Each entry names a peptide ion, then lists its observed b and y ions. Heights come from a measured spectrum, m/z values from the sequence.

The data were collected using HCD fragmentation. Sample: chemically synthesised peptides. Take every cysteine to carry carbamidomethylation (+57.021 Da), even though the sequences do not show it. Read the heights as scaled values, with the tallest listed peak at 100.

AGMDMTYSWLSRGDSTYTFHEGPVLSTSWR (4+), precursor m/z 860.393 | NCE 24
129.066	1	b2
175.119	1	y1
260.106	2	b3
375.133	7	b4
506.174	3	b5
607.221	2	b6
634.823	2	y11^2
636.310	2	y5
761.698	3	y20^3
799.393	3	y21^3
840.412	2	y14^2
861.419	100	y22^3
890.430	11	y23^3
934.452	2	y16^2
944.784	15	y24^3
978.467	22	y25^3
1002.537	5	y9
1020.477	2	y18^2
1022.147	12	y26^3
1060.489	18	y27^3
1098.527	2	y19^2
1104.169	2	y28^3
1123.176	2	y29^3
1131.579	2	y10

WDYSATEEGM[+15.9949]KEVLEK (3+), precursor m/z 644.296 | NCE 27
147.113	12	y1
276.155	7	y2
302.114	30	b2
389.239	7	y3
465.177	4	b3
475.255	5	y8^2
488.308	3	y4
539.776	7	y9^2
604.297	8	y10^2
654.821	17	y11^2
690.340	25	y12^2
733.856	59	y13^2
815.387	100	y14^2
872.901	64	y15^2
892.888	5	b15^2
949.502	5	y8
1078.545	5	y9
1308.635	1	y11

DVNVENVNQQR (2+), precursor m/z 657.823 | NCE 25
175.119	7	y1
215.103	23	b2
303.178	10	y2
329.146	69	b3
428.214	27	b4
431.236	9	y3
444.220	2	y7^2
493.754	2	y8^2
545.279	44	y4
550.776	16	y9^2
557.257	8	b5
644.347	16	y5
671.299	4	b6
758.390	49	y6
770.368	10	b7
887.433	100	y7
986.501	21	y8
1012.469	2	b9
1100.544	17	y9

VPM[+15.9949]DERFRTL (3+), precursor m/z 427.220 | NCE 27
132.102	1	y1
197.128	1	b2
346.714	2	y5^2
411.235	44	y6^2
459.191	2	b4
468.749	5	y7^2
524.256	1	b8^2
536.319	1	y4
542.266	16	y8^2
590.793	100	y9^2

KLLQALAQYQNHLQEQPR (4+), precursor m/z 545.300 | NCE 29
175.119	3	y1
242.168	6	b4^2
272.172	12	y2
277.687	6	b5^2
334.229	8	b6^2
355.270	4	b3
369.747	5	b7^2
400.230	8	y3
438.218	5	y10^3
454.241	6	y7^2
480.904	2	y11^3
483.329	12	b4
504.583	2	y12^3
511.262	18	y8^2
529.273	10	y4
554.366	87	b5
575.292	19	y9^2
656.823	100	y10^2
657.331	77	y5
667.450	38	b6
720.853	36	y11^2
738.487	17	b7
756.371	79	y12^2
770.416	13	y6
812.913	5	y13^2
848.432	3	y14^2
866.546	7	b8
907.474	7	y7
1021.517	7	y8
1149.576	2	y9

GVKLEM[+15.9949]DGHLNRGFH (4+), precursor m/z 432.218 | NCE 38
156.077	100	y1
157.097	8	b2
285.192	2	b3
294.156	12	y7^3
303.145	4	y2
313.163	11	y8^3
315.659	5	y5^2
351.506	2	y9^3
360.167	6	y3
372.201	21	y6^2
398.276	6	b4
440.730	13	y7^2
469.241	16	y8^2
516.268	3	y4
526.755	7	y9^2
527.319	2	b5
600.272	2	y10^2
630.311	14	y5
664.794	2	y11^2
743.395	16	y6
880.454	2	y7
937.475	3	y8
1052.502	2	y9

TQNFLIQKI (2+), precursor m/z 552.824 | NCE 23
132.102	10	y1
230.114	70	b2
260.197	32	y2
344.156	13	b3
388.255	21	y3
487.277	11	b8^2
491.225	14	b4
501.340	22	y4
502.300	7	y8^2
604.309	20	b5
614.424	19	y5
717.393	18	b6
761.492	21	y6
845.452	12	b7
875.535	100	y7

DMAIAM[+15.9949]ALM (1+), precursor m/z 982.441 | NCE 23
318.112	6	b3
334.180	2	y3
431.196	7	b4
481.215	13	y4
502.233	13	b5
552.252	20	y5
649.268	34	b6
665.336	6	y6
720.305	100	b7
736.373	5	y7
833.390	84	b8